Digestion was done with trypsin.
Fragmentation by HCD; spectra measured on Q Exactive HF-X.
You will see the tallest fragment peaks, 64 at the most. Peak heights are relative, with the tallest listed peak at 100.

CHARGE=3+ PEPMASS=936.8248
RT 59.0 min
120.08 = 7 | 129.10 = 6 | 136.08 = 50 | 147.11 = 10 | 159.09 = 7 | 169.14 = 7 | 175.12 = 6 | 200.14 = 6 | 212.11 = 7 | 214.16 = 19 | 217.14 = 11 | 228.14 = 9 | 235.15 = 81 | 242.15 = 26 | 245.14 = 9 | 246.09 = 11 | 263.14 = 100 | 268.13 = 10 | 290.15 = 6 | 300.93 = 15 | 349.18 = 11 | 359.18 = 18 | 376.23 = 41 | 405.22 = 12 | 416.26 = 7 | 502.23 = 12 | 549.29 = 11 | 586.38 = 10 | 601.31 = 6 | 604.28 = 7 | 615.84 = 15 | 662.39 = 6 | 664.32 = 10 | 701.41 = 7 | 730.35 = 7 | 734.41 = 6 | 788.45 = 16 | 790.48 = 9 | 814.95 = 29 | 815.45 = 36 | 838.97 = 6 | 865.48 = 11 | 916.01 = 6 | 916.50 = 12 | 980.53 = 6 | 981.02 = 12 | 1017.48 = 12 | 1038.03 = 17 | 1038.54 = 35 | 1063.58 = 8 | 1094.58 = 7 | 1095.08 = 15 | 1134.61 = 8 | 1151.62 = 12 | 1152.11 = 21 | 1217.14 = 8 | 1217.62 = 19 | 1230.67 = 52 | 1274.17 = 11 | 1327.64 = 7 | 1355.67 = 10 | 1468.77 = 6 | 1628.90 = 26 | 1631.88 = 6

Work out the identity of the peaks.
147.11 is y1+ +K, 349.18 is y3+ +SD, 549.29 is y5+ +SL, 662.39 is y6+ +L, 790.48 is y7+ +K, 1230.67 is y11+, 615.84 is y11++, 1628.90 is y15+, 814.95 is y15++, 865.48 is y16++ +T, 916.01 is y17++ +T, 980.53 is y18++ +E, 1038.03 is y19++ +D, 1094.58 is y20++ +L, 263.14 is b2+ +YV, 376.23 is b3+ +I, 734.41 is b6+ +MNL, 1274.17 is b23++, 129.10 is y1-H2O+, 604.28 is b5-NH3+, 235.15 is a2+, 200.14 is internal-NL-CO, 217.14 is internal-IM-CO, 228.14 is internal-NL, 245.14 is internal-IM, 246.09 is internal-MN, 359.18 is internal-IMN, 136.08 is Y immonium, 815.45 is y15++ isotope, 916.50 is y17++ isotope, 1038.54 is y19++ isotope, 1095.08 is y20++ isotope

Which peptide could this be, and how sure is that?
YVIMNLDETTPSTLPDLDKLSLSDK
Confidence in the match: near certain
Other contenders: n/a

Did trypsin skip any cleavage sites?
Yes, 1; the enzyme did not cut after K19.